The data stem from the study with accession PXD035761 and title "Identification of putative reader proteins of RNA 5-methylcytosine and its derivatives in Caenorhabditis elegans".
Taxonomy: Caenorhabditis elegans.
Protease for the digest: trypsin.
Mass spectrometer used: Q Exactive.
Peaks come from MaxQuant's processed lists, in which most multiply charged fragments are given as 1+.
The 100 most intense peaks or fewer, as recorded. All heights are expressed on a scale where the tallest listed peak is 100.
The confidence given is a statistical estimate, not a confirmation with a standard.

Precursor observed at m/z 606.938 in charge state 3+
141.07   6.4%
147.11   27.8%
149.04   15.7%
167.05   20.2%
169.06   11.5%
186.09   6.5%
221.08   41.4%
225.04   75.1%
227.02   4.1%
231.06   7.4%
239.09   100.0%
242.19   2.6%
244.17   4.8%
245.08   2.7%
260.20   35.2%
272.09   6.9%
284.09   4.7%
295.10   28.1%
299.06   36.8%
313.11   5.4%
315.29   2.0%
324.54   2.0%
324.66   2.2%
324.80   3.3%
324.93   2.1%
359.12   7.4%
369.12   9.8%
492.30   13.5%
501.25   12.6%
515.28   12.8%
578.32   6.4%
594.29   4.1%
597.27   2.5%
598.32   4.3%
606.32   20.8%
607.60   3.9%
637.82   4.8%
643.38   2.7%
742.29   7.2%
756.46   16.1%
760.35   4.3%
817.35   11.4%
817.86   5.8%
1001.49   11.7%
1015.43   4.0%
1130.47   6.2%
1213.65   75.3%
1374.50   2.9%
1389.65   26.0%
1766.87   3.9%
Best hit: ANDEDSSVPDREEDIK
Posterior probability: 90%
Also possible: nothing close
Elemental formula: C72H115N21O34; Theoretical neutral mass: 1817.7915 Da; Backbone bonds with an ion: 7 of 15; Protein's organism: Caenorhabditis elegans
Marked peaks: y1 147.11, y2 260.20, y8 1001.49, y8++ 501.25, y10++ 594.29, y11++ 637.82, y12 1389.65, y14++ 817.35, b2 186.09, y2-H2O 242.19, b2-NH3 169.06, b3-NH3 284.09, internal NDE 359.12, y14++ M+1 817.86